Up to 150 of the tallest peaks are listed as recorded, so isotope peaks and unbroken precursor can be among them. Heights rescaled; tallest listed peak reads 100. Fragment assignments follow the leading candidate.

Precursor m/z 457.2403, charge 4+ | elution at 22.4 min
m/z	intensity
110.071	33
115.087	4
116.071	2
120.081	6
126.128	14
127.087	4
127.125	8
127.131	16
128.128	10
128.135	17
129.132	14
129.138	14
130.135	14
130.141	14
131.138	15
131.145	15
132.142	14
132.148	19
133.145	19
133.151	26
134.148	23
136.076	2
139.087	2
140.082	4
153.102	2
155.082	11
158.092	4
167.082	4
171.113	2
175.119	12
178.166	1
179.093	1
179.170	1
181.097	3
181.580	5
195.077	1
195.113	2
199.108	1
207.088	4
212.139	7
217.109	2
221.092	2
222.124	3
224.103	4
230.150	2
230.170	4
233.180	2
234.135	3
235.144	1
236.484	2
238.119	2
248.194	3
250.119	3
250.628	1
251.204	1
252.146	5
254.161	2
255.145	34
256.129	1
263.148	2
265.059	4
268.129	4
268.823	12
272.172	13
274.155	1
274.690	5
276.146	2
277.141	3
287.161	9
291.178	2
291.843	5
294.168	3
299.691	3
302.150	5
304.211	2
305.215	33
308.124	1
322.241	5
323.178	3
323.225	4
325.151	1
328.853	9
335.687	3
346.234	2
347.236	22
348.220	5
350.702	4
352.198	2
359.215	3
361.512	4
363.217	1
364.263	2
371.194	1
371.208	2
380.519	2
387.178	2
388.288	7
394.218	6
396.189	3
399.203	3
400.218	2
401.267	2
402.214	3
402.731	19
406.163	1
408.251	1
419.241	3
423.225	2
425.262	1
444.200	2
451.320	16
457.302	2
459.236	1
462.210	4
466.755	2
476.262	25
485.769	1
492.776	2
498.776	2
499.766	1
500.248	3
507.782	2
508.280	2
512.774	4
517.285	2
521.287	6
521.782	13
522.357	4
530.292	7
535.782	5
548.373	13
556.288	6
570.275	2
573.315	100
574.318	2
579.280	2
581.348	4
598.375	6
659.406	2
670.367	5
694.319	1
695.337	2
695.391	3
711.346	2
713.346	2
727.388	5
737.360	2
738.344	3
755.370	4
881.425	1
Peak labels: 175.119 y1 +R, 476.262 y4 +PGF, 573.315 y5 +P, 287.161 y5(2+), 670.367 y6 +P, 335.687 y6(2+), 371.208 y7(2+) +A, 158.092 y1-17, 459.236 y4-17, 556.288 y5-17, 302.150 internal PGF, 399.203 internal PPGF, 120.081 imm(F), 305.215 tag ion, 126.128 reporter, 127.125 reporter, 127.131 reporter, 128.128 reporter, 128.135 reporter, 129.132 reporter, 129.138 reporter, 130.135 reporter, 130.141 reporter, 131.138 reporter, 131.145 reporter, 132.142 reporter, 132.148 reporter, 133.145 reporter, 133.151 reporter, 134.148 reporter, 574.318 y5 isotope
Assignment: (tmtpro)-S(ph)LNMAIAAPPPGFR
Posterior probability: 0.90
Error: +2.1 ppm
Bonds covered: 5 of 13
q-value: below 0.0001
Species: Homo sapiens
Neutral mass: 1824.932 Da
Residues the ladder does not order: S1-A7, P11-F13

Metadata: The sample analysed here came from Homo sapiens. Organoids were sonicated and digested with trypsin on S-Traps, then labelled in five TMTpro 16-plexes with a pooled reference channel. Peptides were split for high-pH reverse-phase fractionation (8 fractions) and Fe-NTA phosphopeptide enrichment (5 fractions), then analysed on an Orbitrap Fusion Lumos. The peptides result from digestion with trypsin. Instrument: Orbitrap Fusion Lumos (fragmentation by HCD).